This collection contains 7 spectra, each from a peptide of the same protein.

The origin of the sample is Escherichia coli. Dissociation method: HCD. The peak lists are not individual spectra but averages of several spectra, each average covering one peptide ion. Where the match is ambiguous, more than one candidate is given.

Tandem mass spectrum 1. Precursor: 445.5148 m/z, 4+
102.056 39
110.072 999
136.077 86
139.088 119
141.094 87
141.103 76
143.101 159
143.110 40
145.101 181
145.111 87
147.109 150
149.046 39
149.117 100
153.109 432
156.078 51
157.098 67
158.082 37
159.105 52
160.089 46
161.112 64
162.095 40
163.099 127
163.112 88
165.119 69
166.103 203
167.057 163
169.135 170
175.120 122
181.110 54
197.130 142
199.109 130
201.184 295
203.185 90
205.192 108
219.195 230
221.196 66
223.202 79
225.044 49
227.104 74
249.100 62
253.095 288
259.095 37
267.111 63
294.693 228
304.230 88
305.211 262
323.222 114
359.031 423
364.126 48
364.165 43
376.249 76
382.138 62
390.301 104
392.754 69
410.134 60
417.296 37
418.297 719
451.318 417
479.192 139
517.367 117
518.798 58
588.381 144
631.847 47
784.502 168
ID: (itraq8)-LVPEHDPVHK(itraq8)
ID confidence: very high
Fragment annotation: {"Imm-E": 102.056, "Imm-H": 110.072, "y2^2": 294.693, "intact tag": 305.211, "int(EHD-H2O)": 364.126, "int(PEH)": 364.165, "int(EHD)": 382.138, "a1": 390.301, "y4^2": 392.754, "b1": 418.297, "y1": 451.318, "int(PEHD)": 479.192, "b2": 517.367, "y6^2": 518.798, "y2": 588.381, "y8^2": 631.847, "y4": 784.502}

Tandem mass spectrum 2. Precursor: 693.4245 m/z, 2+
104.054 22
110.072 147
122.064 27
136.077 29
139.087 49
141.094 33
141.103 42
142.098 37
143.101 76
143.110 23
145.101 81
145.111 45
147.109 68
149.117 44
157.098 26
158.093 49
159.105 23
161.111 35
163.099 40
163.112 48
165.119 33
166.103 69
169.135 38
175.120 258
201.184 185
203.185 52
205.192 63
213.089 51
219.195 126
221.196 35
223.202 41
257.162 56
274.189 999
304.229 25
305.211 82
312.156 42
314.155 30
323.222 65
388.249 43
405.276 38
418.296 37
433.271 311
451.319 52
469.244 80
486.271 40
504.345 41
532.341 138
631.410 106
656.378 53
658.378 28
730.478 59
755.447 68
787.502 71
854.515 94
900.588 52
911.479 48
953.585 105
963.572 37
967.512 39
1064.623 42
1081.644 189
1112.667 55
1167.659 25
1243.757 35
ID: (itraq8)-QVVVGLPDVR
ID confidence: very high
Fragment annotation: {"int(VG)": 157.098, "y1-NH3": 158.093, "y1": 175.120, "int(PD)": 213.089, "y2-NH3": 257.162, "y2": 274.189, "intact tag": 305.211, "int(PDV)": 312.156, "a1": 405.276, "b1": 433.271, "y4-NH3": 469.244, "y4": 486.271, "a2": 504.345, "b2": 532.341, "b3": 631.410, "y6": 656.378, "b4": 730.478, "y7": 755.447, "b5": 787.502, "y8": 854.515, "b6": 900.588, "y9": 953.585, "b8": 1112.667}

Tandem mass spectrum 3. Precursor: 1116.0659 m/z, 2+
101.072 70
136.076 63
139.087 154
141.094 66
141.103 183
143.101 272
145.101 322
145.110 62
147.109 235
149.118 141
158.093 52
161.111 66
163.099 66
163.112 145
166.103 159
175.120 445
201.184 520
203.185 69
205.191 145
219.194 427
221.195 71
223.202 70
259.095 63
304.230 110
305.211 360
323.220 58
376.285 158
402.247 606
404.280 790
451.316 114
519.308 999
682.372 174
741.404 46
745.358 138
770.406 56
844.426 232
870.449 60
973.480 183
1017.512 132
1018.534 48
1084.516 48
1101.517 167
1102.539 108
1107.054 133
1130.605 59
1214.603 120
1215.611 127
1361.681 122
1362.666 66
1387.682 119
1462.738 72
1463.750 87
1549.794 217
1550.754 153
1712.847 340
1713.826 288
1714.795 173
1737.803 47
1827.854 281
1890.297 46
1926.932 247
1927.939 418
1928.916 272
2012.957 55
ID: (itraq8)-VDYSTFLQEVNNDQVR
ID confidence: very high
Fragment annotation: {"Imm-Q": 101.072, "Imm-Y": 136.076, "y1-NH3": 158.093, "y1": 175.120, "intact tag": 305.211, "a1": 376.285, "y3": 402.247, "b1": 404.280, "b2": 519.308, "b3": 682.372, "y6": 745.358, "y7": 844.426, "b5": 870.449, "y8": 973.480, "b6": 1017.512, "y9-NH3": 1084.516, "y9": 1101.517, "p-H2O^2": 1107.054, "b7": 1130.605, "y10": 1214.603, "y10 isotope": 1215.611, "y11": 1361.681, "y11 isotope": 1362.666, "b9": 1387.682, "y12": 1462.738, "y12 isotope": 1463.750, "y13": 1549.794, "y14": 1712.847, "y14 isotope": 1713.826, "y15": 1827.854}

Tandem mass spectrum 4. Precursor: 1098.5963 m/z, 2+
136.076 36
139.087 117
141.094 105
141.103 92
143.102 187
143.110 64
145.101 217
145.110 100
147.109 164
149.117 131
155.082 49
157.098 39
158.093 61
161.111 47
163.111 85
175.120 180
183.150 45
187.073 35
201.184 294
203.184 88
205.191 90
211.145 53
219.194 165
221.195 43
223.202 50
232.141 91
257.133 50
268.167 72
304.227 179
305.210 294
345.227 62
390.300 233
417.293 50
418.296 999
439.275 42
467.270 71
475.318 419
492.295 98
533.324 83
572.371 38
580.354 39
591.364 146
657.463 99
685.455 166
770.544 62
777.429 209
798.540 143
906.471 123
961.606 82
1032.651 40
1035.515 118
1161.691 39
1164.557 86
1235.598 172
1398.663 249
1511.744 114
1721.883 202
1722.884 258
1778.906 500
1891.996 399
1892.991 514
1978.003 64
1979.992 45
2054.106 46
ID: (itraq8)-LGPLLYAEEEGEVFLGR
ID confidence: very high
Fragment annotation: {"Imm-Y": 136.076, "int(GP)": 155.082, "y1-NH3": 158.093, "y1": 175.120, "int(PL-CO)": 183.150, "int(EG)": 187.073, "int(PL)": 211.145, "y2": 232.141, "int(GPL)": 268.167, "intact tag": 305.210, "y3": 345.227, "a1": 390.300, "b1": 418.296, "b2": 475.318, "y4": 492.295, "b3": 572.371, "y5": 591.364, "a4": 657.463, "b4": 685.455, "a5": 770.544, "y7": 777.429, "b5": 798.540, "y8": 906.471, "b6": 961.606, "b7": 1032.651, "y9": 1035.515, "b8": 1161.691, "y10": 1164.557, "y11": 1235.598, "y12": 1398.663, "y13": 1511.744, "y15": 1721.883, "y15 isotope": 1722.884, "y16": 1778.906}

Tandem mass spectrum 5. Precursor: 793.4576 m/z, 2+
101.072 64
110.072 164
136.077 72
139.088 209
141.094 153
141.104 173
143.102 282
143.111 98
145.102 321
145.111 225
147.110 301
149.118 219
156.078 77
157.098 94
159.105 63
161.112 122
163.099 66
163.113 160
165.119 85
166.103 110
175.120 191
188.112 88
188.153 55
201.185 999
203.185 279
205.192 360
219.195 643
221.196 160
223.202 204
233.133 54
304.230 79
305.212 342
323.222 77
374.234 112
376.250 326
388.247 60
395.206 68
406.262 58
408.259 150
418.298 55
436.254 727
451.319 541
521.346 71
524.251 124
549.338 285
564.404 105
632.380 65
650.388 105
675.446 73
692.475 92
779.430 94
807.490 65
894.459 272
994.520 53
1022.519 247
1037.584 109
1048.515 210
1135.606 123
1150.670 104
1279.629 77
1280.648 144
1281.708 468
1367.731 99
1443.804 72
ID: (itraq8)-MLTEDQIK(itraq8)
ID confidence: very high
Fragment annotation: {"Imm-Q": 101.072, "intact tag": 305.212, "a1": 408.259, "b1": 436.254, "y1": 451.319, "a2": 521.346, "b2": 549.338, "y2": 564.404, "b3-H2O": 632.380, "b3": 650.388, "b4": 779.430, "y4": 807.490, "b5": 894.459, "a6": 994.520, "b6": 1022.519, "y6": 1037.584, "b7": 1135.606, "y7": 1150.670}

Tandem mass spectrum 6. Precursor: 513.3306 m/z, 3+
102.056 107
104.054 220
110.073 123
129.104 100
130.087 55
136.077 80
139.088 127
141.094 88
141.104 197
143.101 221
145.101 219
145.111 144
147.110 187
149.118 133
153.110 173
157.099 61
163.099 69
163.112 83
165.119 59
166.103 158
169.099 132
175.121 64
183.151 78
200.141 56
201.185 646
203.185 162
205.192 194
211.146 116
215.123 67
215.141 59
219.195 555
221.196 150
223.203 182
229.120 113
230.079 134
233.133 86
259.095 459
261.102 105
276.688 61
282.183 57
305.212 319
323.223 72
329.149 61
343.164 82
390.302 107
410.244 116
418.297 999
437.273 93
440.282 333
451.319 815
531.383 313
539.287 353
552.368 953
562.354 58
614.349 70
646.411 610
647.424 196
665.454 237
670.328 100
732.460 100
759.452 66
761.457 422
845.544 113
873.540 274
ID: (itraq8)-LLDNLLTK(itraq8)
ID confidence: very high
Fragment annotation: {"y2^2": 276.688, "intact tag": 305.212, "int(LDN)": 343.164, "a1": 390.302, "b1": 418.297, "y1": 451.319, "b2": 531.383, "y2": 552.368, "b3": 646.411, "b3 isotope": 647.424, "y3": 665.454, "a5": 845.544, "b5": 873.540}

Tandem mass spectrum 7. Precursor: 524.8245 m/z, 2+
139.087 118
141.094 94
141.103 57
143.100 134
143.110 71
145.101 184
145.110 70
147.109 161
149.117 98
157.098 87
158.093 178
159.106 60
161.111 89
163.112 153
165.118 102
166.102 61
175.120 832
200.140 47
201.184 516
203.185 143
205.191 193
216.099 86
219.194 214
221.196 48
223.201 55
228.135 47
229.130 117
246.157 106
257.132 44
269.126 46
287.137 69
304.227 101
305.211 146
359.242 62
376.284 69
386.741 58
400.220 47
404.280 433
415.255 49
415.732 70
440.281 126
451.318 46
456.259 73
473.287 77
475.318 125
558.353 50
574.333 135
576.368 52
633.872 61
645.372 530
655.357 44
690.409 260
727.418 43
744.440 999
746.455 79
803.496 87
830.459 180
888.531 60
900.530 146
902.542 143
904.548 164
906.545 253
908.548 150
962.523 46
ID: (itraq8)-VATNLAR
ID confidence: very high
Fragment annotation: {"y1-NH3": 158.093, "y1": 175.120, "y2-NH3": 229.130, "y2": 246.157, "int(ATN-H2O)": 269.126, "int(ATN)": 287.137, "intact tag": 305.211, "y3": 359.242, "a1": 376.284, "int(ATNL)": 400.220, "b1": 404.280, "y4-NH3": 456.259, "y4": 473.287, "b2": 475.318, "b3-H2O": 558.353, "y5": 574.333, "b3": 576.368, "y6": 645.372, "b4": 690.409, "b5": 803.496}

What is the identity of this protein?
ATP-dependent zinc metalloprotease FtsH (ftsH, P0AAI3).

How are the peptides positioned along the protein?
VDYSTFLQEVNNDQVR (32-47), LLDNLLTK (77-84), MLTEDQIK (141-148), QVVVGLPDVR (316-325), LVPEHDPVHK (424-433), VATNLAR (495-501), LGPLLYAEEEGEVFLGR (513-529).

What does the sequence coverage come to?
Covered: 76 of 644 residues = 12%.